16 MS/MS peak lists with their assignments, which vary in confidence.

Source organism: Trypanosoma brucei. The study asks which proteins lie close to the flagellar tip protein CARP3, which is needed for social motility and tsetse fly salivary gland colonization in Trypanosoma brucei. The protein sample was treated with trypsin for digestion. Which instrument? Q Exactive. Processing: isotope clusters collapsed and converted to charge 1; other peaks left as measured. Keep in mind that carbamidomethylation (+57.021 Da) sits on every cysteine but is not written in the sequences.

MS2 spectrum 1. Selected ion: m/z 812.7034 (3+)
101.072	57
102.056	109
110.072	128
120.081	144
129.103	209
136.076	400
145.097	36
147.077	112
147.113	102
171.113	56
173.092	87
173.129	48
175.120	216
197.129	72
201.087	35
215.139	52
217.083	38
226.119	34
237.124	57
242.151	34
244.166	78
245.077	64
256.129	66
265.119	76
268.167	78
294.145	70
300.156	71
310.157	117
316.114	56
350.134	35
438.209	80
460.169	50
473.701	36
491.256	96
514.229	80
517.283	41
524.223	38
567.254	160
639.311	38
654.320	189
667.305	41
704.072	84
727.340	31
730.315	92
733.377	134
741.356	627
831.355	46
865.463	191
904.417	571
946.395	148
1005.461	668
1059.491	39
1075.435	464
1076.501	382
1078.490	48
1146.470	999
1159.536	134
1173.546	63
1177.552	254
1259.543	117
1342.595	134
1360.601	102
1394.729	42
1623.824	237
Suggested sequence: SGHGVEYTDEAITATYSYNTTR - near certain
Elemental formula: C104H154N28O40
Theoretical neutral mass: 2435.0877 Da
Precursor mass error: +0.3 ppm
Taxon: Trypanosoma brucei
Precursor neutral mass: 2435.088 Da
Peak assignments: 102.056 (immonium E); 110.072 (immonium H); 136.076 (immonium Y); 145.097 (int TA-CO); 173.092 (int TA); 175.120 (y1); 197.129 (int IT-H2O); 201.087 (int EA); 215.139 (int IT); 217.083 (int TD); 237.124 (y4-H2O^2); 245.077 (int DE); 265.119 (int YT); 316.114 (int DEA); 438.209 (b5); 473.701 (b9^2); 491.256 (y4); 567.254 (b6); 654.320 (y5); 730.315 (b7); 741.356 (y6); 831.355 (b8); 904.417 (y7); 946.395 (b9); 1005.461 (y8); 1059.491 (y9-NH3); 1075.435 (b10); 1076.501 (y9); 1146.470 (b11); 1159.536 (y10-H2O); 1177.552 (y10); 1259.543 (b12); 1342.595 (b13-H2O); 1360.601 (b13)

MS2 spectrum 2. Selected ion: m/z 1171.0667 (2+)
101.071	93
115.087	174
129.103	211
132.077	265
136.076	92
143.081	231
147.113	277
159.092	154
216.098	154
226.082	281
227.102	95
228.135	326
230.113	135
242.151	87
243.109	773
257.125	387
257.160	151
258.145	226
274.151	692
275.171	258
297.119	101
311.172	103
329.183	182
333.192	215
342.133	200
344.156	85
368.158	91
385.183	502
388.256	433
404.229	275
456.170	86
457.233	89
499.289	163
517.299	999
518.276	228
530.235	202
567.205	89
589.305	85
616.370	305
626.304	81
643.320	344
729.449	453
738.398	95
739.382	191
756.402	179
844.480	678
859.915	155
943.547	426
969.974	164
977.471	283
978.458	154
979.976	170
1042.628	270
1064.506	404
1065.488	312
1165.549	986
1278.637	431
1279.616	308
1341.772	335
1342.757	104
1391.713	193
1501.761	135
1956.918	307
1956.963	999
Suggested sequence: AANQPEDNCGIEVVDLVELQK - near certain
Elemental formula: C98H161N27O37S
Theoretical neutral mass: 2340.1267 Da
Precursor mass error: -3.4 ppm
Taxon: Trypanosoma brucei
Precursor neutral mass: 2340.119 Da
Peak assignments: 101.071 (immonium Q); 115.087 (a2); 129.103 (y1-H2O); 143.081 (b2); 147.113 (y1); 227.102 (int PE); 242.151 (int LQ); 243.109 (int NQ); 257.125 (b3); 257.160 (y2-H2O); 258.145 (y2-NH3); 275.171 (y2); 342.133 (int PED); 368.158 (b4-NH3); 385.183 (b4); 388.256 (y3); 456.170 (int PEDN); 457.233 (int DLVE); 499.289 (y4-H2O); 517.299 (y4); 616.370 (y5); 729.449 (y6); 844.480 (y7); 943.547 (y8); 969.974 (y17-H2O^2); 1341.772 (y12); 1956.963 (y17)

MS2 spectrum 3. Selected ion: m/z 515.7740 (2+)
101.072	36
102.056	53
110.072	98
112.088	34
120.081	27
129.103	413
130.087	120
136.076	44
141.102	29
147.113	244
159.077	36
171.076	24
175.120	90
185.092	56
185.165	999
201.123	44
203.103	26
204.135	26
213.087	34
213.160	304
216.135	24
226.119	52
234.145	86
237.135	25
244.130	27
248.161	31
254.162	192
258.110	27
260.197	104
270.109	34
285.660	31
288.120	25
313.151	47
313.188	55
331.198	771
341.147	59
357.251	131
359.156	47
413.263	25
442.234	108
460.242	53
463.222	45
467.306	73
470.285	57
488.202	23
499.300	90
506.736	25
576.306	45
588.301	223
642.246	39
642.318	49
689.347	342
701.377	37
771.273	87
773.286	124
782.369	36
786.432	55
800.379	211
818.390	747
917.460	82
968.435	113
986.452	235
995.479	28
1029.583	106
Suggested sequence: LVETGAEPSK - near certain
Elemental formula: C44H75N11O17
Theoretical neutral mass: 1029.5342 Da
Precursor mass error: -0.8 ppm
Taxon: Trypanosoma brucei
Precursor neutral mass: 1029.533 Da
Peak assignments: 102.056 (immonium E); 129.103 (y1-H2O); 130.087 (y1-NH3); 147.113 (y1); 159.077 (int TG); 185.092 (int PS); 185.165 (a2); 213.160 (b2); 216.135 (y2-H2O); 234.145 (y2); 258.110 (int GAE); 270.109 (int ETG-H2O); 288.120 (int ETG); 313.188 (y3-H2O); 331.198 (y3); 359.156 (int ETGA); 442.234 (y4-H2O); 460.242 (y4); 588.301 (y6); 689.347 (y7); 800.379 (y8-H2O); 818.390 (y8); 917.460 (y9)

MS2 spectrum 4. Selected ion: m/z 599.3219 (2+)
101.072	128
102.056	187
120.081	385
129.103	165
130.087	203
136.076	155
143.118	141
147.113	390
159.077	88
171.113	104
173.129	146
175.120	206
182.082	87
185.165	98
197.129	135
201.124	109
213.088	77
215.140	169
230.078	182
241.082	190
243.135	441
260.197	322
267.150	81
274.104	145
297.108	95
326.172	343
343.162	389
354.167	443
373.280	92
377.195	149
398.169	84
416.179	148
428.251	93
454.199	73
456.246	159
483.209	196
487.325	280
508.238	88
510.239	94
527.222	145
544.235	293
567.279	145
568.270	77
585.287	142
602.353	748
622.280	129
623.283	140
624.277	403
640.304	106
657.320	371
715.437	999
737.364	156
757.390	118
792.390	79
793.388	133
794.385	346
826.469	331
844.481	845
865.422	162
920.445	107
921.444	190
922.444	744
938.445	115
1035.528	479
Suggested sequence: (-17.03)-QEIELDNLLK - near certain
Elemental formula: C53H88N12O19
Theoretical neutral mass: 1196.6289 Da
Precursor mass error: +0.3 ppm
Taxon: Trypanosoma brucei
Precursor neutral mass: 1196.629 Da
Peak assignments: 101.072 (immonium Q); 102.056 (immonium E); 129.103 (y1-H2O); 130.087 (y1-NH3); 147.113 (y1); 213.088 (a2); 241.082 (b2); 260.197 (y2); 326.172 (a3); 343.162 (int LDN); 354.167 (b3); 373.280 (y3); 456.246 (int LDNL); 483.209 (b4); 487.325 (y4); 602.353 (y5); 715.437 (y6); 826.469 (y7-H2O); 844.481 (y7); 920.445 (b8-H2O); 938.445 (b8)

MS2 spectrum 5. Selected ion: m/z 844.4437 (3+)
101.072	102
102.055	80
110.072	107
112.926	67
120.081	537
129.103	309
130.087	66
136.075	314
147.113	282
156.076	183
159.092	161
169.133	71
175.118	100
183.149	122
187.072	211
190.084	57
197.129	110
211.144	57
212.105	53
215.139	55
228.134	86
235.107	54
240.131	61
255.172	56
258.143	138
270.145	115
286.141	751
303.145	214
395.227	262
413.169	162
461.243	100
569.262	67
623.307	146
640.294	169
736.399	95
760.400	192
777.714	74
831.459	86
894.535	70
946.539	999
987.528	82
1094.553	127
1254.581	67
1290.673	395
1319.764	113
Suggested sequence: GVAPSYLWIPEGESVPLIAYNQK - very likely
Elemental formula: C119H179N27O34
Theoretical neutral mass: 2530.3108 Da
Precursor mass error: -0.6 ppm
Taxon: Trypanosoma brucei
Precursor neutral mass: 2530.309 Da
Peak assignments: 101.072 (immonium Q); 102.055 (immonium E); 129.103 (a2); 130.087 (y1-NH3); 136.075 (immonium Y); 147.113 (y1); 159.092 (immonium W); 228.134 (b3); 258.143 (y2-NH3); 413.169 (int PEGE); 461.243 (int PSYL); 736.399 (y6); 760.400 (int PSYLWI); 946.539 (y8); 987.528 (b9)

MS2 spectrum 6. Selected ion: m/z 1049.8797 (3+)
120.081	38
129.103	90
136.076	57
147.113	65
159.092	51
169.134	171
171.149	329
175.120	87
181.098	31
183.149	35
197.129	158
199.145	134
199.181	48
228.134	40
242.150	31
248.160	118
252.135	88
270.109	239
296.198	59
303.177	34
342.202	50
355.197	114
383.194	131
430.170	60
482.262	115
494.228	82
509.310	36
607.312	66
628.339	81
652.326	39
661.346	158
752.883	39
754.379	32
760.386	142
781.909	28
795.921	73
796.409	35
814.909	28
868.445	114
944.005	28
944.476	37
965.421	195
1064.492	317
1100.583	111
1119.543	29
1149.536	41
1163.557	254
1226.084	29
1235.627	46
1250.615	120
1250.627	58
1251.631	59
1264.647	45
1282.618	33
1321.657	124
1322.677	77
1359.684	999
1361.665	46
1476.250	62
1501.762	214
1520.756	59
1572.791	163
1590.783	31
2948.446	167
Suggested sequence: VVPGDLVETRPIGDAPTAPVVVNEDIMDTK - very likely
Elemental formula: C137H227N35O47S
Theoretical neutral mass: 3146.6169 Da
Precursor mass error: +0.1 ppm
Taxon: Trypanosoma brucei
Precursor neutral mass: 3146.617 Da
Peak assignments: 129.103 (y1-H2O); 147.113 (y1); 169.134 (int VP-CO); 171.149 (a2); 197.129 (int VP); 199.145 (b2); 248.160 (y2); 270.109 (int PGD); 296.198 (b3); 342.202 (int LVE); 383.194 (int PGDL); 482.262 (int PGDLV); 494.228 (y4); 509.310 (int PVVVN); 607.312 (y5); 814.909 (y15^2); 965.421 (y8); 1064.492 (y9); 1163.557 (y10); 1359.684 (y12)

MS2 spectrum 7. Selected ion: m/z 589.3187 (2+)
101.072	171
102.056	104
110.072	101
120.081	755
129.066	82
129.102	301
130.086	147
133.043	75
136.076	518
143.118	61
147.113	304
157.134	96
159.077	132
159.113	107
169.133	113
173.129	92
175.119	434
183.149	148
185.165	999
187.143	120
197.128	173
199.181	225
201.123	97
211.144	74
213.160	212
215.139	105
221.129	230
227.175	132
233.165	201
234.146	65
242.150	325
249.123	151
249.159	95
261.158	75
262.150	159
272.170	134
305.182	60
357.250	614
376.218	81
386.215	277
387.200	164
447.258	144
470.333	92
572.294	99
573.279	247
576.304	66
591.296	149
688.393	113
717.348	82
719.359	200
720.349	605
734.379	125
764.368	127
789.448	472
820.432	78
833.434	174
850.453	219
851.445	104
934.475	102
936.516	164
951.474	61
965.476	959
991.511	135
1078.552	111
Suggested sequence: VLDGYCLPIK - near certain
Elemental formula: C54H88N12O15S
Theoretical neutral mass: 1176.6213 Da
Precursor mass error: +1.3 ppm
Taxon: Trypanosoma brucei
Precursor neutral mass: 1176.623 Da
Peak assignments: 129.102 (y1-H2O); 130.086 (y1-NH3); 133.043 (immonium C(cam)); 136.076 (immonium Y); 147.113 (y1); 185.165 (a2); 213.160 (b2); 357.250 (y3); 470.333 (y4); 833.434 (y7-NH3); 850.453 (y7); 965.476 (y8); 1078.552 (y9)

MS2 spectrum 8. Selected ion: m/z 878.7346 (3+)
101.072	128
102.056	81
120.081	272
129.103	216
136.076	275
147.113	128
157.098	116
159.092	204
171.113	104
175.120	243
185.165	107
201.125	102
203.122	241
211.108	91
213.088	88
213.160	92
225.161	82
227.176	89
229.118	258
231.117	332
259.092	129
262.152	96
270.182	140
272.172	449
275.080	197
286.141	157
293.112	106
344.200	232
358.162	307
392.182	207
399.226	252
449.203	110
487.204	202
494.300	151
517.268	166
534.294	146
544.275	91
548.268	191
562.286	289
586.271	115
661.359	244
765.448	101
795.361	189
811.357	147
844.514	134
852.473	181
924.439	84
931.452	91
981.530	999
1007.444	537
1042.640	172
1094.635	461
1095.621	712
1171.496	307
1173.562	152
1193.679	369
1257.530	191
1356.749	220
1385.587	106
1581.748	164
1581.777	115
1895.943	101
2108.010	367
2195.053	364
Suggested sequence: NCTPVFVFNGIQYSPDSAEEFGR - very likely
Elemental formula: C117H168N30O38S
Theoretical neutral mass: 2633.1857 Da
Precursor mass error: -1.4 ppm
Taxon: Trypanosoma brucei
Precursor neutral mass: 2633.182 Da
Peak assignments: 101.072 (immonium Q); 102.056 (immonium E); 120.081 (immonium F); 136.076 (immonium Y); 175.120 (y1); 275.080 (b2); 795.361 (y7); 1007.444 (y9); 1257.530 (y11); 1385.587 (y12)

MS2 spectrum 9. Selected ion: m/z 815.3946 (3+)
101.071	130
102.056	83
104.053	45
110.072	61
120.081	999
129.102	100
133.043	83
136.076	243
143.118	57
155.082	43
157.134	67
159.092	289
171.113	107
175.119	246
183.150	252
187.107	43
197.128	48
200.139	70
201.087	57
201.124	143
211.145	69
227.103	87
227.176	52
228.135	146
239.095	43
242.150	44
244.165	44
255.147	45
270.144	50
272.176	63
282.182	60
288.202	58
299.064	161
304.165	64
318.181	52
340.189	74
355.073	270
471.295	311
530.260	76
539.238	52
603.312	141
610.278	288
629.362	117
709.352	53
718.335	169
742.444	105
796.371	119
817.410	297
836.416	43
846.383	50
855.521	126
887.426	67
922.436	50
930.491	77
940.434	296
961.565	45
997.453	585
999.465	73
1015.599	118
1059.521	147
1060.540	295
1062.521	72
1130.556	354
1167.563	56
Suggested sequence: LPELFECVAAFGLGGSSVACFGR - near certain
Elemental formula: C109H166N28O32S2
Theoretical neutral mass: 2443.1664 Da
Precursor mass error: -1.8 ppm
Precursor neutral mass: 2443.162 Da
Peak assignments: 102.056 (immonium E); 120.081 (immonium F); 133.043 (immonium C(cam)); 143.118 (int VA-CO); 171.113 (int VA); 175.119 (y1); 183.150 (a2); 187.107 (int SV); 211.145 (b2); 227.103 (int PE); 228.135 (int GLG); 242.150 (int VAA); 318.181 (int FGL); 340.189 (b3); 539.238 (y4); 610.278 (y5); 709.352 (y6); 796.371 (y7); 940.434 (y9); 997.453 (y10); 1059.521 (b9); 1130.556 (b10); 1167.563 (y12)

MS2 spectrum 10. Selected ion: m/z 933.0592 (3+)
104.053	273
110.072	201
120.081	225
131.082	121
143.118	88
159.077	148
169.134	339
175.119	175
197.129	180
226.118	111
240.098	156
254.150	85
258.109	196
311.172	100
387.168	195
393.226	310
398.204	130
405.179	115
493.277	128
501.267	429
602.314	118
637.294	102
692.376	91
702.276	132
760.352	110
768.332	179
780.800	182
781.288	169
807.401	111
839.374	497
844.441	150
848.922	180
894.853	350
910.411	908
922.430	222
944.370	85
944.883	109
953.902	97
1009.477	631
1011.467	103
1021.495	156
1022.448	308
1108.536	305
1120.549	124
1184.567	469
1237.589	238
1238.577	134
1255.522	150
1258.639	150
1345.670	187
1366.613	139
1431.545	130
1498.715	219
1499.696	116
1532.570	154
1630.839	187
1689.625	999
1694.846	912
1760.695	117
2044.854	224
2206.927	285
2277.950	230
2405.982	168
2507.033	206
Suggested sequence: SAMTEAYHCENHEEVVAAMEDFAR - near certain
Elemental formula: C116H173N33O42S3
Theoretical neutral mass: 2796.1578 Da
Precursor mass error: -0.7 ppm
Taxon: Trypanosoma brucei
Precursor neutral mass: 2796.156 Da
Peak assignments: 104.053 (immonium M); 110.072 (immonium H); 120.081 (immonium F); 131.082 (a2); 159.077 (b2); 175.119 (y1); 393.226 (y3); 637.294 (y5); 768.332 (y6); 780.800 (b13^2); 839.374 (y7); 894.853 (b15^2); 910.411 (y8); 953.902 (y16^2); 1009.477 (y9); 1022.448 (y17^2); 1108.536 (y10); 1237.589 (y11); 1366.613 (y12); 1431.545 (b12); 1689.625 (b14); 2206.927 (y18); 2277.950 (y19)

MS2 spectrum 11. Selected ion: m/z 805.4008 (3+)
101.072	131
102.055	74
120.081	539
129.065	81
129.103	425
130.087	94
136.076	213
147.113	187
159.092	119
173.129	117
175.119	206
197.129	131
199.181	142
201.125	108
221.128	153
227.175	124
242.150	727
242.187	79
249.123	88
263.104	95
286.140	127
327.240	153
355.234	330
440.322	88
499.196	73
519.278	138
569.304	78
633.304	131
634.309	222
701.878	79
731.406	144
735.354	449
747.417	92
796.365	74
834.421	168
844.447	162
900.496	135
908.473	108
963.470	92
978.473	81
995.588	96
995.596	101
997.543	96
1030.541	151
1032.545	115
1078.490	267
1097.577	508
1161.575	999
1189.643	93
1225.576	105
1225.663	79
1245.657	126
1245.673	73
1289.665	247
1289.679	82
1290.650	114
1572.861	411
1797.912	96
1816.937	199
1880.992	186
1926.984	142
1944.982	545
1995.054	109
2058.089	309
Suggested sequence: KTFWALGGSLGAFDEVTDGESVK - very likely
Elemental formula: C109H164N26O36
Theoretical neutral mass: 2413.1802 Da
Precursor mass error: +0.2 ppm
Precursor neutral mass: 2413.181 Da
Peak assignments: 102.055 (immonium E); 120.081 (immonium F); 129.103 (y1-H2O); 130.087 (y1-NH3); 147.113 (y1); 159.092 (immonium W); 242.150 (int ALG); 519.278 (y5); 634.309 (y6); 735.354 (y7); 747.417 (b6); 834.421 (y8); 844.447 (b8-NH3); 963.470 (y9); 1078.490 (y10); 1189.643 (b12); 1225.576 (y11)

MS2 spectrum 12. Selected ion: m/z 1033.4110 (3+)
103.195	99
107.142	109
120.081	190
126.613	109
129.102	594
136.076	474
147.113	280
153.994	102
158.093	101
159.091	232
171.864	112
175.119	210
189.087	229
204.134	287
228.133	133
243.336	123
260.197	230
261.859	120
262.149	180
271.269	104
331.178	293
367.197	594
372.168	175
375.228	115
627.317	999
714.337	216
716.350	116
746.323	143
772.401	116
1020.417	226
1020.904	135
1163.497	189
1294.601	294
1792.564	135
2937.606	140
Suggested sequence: DTDDNCSESGLYTFNSEGAM(+15.99)SSSPYYGK - toss-up
Precursor neutral mass: 3097.211 Da
Peak assignments: 120.081 (immonium F); 129.102 (y1-H2O); 136.076 (immonium Y); 147.113 (y1); 189.087 (a2); 204.134 (y2); 367.197 (y3); 627.317 (y5); 714.337 (y6); 1163.497 (y11)

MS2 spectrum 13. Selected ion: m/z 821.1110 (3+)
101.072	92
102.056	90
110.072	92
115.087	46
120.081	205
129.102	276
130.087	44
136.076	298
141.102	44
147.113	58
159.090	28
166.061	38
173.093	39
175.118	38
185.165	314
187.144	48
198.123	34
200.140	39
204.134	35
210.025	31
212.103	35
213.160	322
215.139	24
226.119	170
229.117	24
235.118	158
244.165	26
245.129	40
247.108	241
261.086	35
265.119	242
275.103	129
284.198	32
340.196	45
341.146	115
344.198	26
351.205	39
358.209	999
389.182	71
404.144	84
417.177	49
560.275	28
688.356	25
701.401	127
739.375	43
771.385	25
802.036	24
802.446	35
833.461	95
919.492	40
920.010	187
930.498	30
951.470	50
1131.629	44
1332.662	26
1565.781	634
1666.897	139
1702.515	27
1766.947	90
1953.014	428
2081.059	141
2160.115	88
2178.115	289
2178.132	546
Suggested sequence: VLAPQDATPRPGTNIGATPFVPGGK - near certain
Elemental formula: C110H177N31O33
Theoretical neutral mass: 2460.3125 Da
Precursor mass error: -0.5 ppm
Taxon: Trypanosoma brucei
Precursor neutral mass: 2460.311 Da
Peak assignments: 101.072 (immonium Q); 120.081 (immonium F); 129.102 (y1-H2O); 130.087 (y1-NH3); 147.113 (y1); 173.093 (int AT); 185.165 (a2); 198.123 (int PQ-CO); 204.134 (y2); 212.103 (int PGG); 213.160 (b2); 226.119 (int PQ); 245.129 (int PF); 284.198 (b3); 340.196 (y4-H2O); 341.146 (int PQD); 344.198 (int PFV); 351.205 (y7^2); 358.209 (y4); 701.401 (y7); 802.446 (y8); 833.461 (y17^2); 919.492 (y19^2); 930.498 (y10); 1766.947 (y18); 1953.014 (y20); 2081.059 (y21); 2160.115 (y22-H2O); 2178.132 (y22)

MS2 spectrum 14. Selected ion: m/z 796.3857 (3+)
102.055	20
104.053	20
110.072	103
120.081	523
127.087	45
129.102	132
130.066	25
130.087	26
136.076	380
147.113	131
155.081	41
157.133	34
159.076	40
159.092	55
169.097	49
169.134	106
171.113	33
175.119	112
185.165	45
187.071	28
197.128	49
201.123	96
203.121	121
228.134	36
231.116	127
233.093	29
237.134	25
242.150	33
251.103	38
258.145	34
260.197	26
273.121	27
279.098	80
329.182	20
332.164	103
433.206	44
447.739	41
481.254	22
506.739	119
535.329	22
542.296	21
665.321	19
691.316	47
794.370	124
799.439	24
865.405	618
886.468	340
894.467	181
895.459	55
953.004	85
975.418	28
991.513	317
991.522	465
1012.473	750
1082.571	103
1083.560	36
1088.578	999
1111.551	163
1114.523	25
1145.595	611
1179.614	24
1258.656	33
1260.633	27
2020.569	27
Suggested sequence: MVTPTATASDTDNPVSTYFLQK - very likely
Elemental formula: C104H163N25O37S
Theoretical neutral mass: 2386.1362 Da
Precursor mass error: -0.4 ppm
Taxon: Trypanosoma brucei
Precursor neutral mass: 2386.135 Da
Peak assignments: 104.053 (immonium M); 120.081 (immonium F); 129.102 (y1-H2O); 130.087 (y1-NH3); 136.076 (immonium Y); 147.113 (y1); 203.121 (a2); 231.116 (b2); 258.145 (y2-NH3); 332.164 (b3); 535.329 (y4); 799.439 (y6); 886.468 (y7); 1179.614 (y10-NH3)

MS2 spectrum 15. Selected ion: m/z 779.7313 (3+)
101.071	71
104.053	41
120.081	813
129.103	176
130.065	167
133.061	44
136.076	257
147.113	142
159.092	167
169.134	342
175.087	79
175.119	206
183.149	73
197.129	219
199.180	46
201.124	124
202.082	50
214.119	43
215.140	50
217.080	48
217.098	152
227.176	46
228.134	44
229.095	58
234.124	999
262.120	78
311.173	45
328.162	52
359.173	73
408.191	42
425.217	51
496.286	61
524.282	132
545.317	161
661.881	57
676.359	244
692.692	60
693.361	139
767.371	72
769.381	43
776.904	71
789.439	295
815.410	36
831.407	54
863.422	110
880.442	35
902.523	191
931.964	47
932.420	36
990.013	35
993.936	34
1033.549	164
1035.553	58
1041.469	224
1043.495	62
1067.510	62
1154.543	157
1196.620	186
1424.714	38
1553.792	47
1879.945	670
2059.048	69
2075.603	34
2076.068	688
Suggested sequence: NFPVNNVQDLYMLLMQNRK - near certain
Elemental formula: C103H165N29O29S2
Theoretical neutral mass: 2336.1769 Da
Precursor mass error: -2.1 ppm
Precursor neutral mass: 2336.172 Da
Peak assignments: 101.071 (immonium Q); 104.053 (immonium M); 120.081 (immonium F); 129.103 (y1-H2O); 136.076 (immonium Y); 147.113 (y1); 169.134 (int PV-CO); 197.129 (int PV); 199.180 (int LL-CO); 214.119 (int VN); 227.176 (int LL); 228.134 (int VQ); 229.095 (int NN); 234.124 (a2); 262.120 (b2); 311.173 (int PVN); 328.162 (int VNN); 359.173 (b3); 425.217 (int PVNN); 524.282 (int PVNNV); 545.317 (y4); 676.359 (y5); 692.692 (y17^3); 767.371 (b7-H2O); 776.904 (y12^2); 789.439 (y6); 902.523 (y7); 931.964 (y15-NH3^2); 990.013 (y16^2); 1033.549 (y8); 1196.620 (y9); 1424.714 (y11); 1879.945 (y15); 2059.048 (y17-NH3); 2076.068 (y17)

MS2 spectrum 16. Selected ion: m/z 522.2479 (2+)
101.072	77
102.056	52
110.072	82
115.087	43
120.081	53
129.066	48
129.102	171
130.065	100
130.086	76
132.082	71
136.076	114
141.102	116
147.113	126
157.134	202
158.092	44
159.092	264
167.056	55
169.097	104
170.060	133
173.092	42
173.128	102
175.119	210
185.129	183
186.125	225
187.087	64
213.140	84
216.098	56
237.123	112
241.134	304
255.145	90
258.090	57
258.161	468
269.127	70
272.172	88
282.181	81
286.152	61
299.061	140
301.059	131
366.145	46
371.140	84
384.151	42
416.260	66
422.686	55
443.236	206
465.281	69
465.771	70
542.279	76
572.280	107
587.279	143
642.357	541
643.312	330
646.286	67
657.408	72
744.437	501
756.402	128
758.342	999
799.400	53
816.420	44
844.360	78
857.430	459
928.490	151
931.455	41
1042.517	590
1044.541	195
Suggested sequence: WVDAEGNPR - near certain
Elemental formula: C45H66N14O15
Theoretical neutral mass: 1042.4832 Da
Precursor mass error: -1.9 ppm
Taxon: Trypanosoma brucei
Precursor neutral mass: 1042.481 Da
Peak assignments: 102.056 (immonium E); 158.092 (y1-NH3); 159.092 (immonium W); 175.119 (y1); 255.145 (y2-NH3); 258.161 (a2); 272.172 (y2); 286.152 (b2); 443.236 (y4); 572.280 (y5); 643.312 (y6); 758.342 (y7)